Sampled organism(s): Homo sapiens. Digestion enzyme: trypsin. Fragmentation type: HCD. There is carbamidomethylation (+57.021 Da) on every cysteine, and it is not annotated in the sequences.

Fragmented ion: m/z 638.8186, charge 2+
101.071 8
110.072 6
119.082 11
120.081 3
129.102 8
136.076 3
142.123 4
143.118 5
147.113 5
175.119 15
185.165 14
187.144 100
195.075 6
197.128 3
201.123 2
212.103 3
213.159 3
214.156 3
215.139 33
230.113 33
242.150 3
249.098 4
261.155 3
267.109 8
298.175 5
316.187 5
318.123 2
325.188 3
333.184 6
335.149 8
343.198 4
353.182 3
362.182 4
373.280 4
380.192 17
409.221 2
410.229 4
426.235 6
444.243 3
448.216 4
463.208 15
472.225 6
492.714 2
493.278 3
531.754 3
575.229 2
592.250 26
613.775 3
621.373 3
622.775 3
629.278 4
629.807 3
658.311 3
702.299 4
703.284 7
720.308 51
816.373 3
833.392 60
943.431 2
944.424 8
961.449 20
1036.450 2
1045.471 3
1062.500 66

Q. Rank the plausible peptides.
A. TITQLQEQCR (prob. 0.99)

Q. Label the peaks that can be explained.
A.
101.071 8 imm. Q
110.072 6 ?
119.082 11 ?
120.081 3 ?
129.102 8 ?
136.076 3 ?
142.123 4 ?
143.118 5 ?
147.113 5 ?
175.119 15 y(1)
185.165 14 ?
187.144 100 a(2)
195.075 6 ?
197.128 3 b(2)-H2O
201.123 2 ?
212.103 3 internal TQ-H2O
213.159 3 ?
214.156 3 internal QL-CO
215.139 33 b(2)
230.113 33 internal TQ
242.150 3 internal QL
249.098 4 ?
261.155 3 ?
267.109 8 ?
298.175 5 b(3)-H2O
316.187 5 b(3)
318.123 2 y(2)-NH3
325.188 3 internal ITQ-H2O
333.184 6 ?
335.149 8 y(2)
343.198 4 internal ITQ
353.182 3 ?
362.182 4 ?
373.280 4 ?
380.192 17 ?
409.221 2 ?
410.229 4 ?
426.235 6 b(4)-H2O
444.243 3 b(4)
448.216 4 ?
463.208 15 y(3)
472.225 6 y(7)-H2O²⁺
492.714 2 ?
493.278 3 ?
531.754 3 y(8)²⁺
575.229 2 y(4)-NH3
592.250 26 y(4)
613.775 3 ?
621.373 3 ?
622.775 3 ?
629.278 4 ?
629.807 3 prec-H2O²⁺
658.311 3 ?
702.299 4 y(5)-H2O
703.284 7 y(5)-NH3
720.308 51 y(5)
816.373 3 y(6)-NH3
833.392 60 y(6)
943.431 2 ?
944.424 8 y(7)-NH3
961.449 20 y(7)
1036.450 2 ?
1045.471 3 y(8)-NH3
1062.500 66 y(8)

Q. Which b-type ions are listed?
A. b2, b3 and b4.